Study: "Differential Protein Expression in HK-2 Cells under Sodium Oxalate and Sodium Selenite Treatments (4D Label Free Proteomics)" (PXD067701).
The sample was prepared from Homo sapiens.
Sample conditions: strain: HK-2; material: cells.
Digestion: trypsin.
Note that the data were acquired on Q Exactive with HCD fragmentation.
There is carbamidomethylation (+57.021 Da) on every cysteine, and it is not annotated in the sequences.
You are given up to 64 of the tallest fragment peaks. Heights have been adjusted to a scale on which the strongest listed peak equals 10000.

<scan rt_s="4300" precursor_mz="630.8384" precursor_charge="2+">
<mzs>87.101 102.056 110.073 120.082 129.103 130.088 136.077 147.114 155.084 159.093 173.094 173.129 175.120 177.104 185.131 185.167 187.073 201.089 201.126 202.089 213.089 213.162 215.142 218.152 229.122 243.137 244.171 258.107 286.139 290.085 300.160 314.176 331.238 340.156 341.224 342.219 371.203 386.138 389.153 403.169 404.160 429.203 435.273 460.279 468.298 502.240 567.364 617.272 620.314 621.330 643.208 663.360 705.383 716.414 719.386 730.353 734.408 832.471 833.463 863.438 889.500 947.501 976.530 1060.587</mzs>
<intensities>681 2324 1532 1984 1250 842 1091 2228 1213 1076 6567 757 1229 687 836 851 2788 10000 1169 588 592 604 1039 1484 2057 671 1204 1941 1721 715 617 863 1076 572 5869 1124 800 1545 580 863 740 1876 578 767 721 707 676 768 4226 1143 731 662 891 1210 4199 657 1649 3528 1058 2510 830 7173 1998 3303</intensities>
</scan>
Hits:
1) AEIDLVCELAK (99%)
Modifications: only the fixed ones
Formula: C54H93N13O19S
Precursor mass error: +15.1 ppm
Intensity explained: 57%
Source protein: Monofunctional C1-tetrahydrofolate synthase, mitochondrial (MTHFD1L, Q6UB35)
Observed mass: 1259.662 Da
Order taken from the database: A1-E2
Annotated peaks:
ion	m/z
b2	201.09
y8	947.50
a2	173.09
y5	620.31
y6	719.39
y7	832.47
y9	1060.59
E immonium	102.06
y1	147.11
int ID	229.12
b4	429.20
y2	218.15
y1-H2O	129.10
y2-NH3	201.13
y3	331.24
int EI-CO	215.14
b3	314.18
int CEL	403.17
int LV-CO	185.17
y1-NH3	130.09
int LA	185.13
y4	460.28
int CE	290.09
int LVCE	502.24
int EI	243.14
int LV	213.16
int VCE	389.15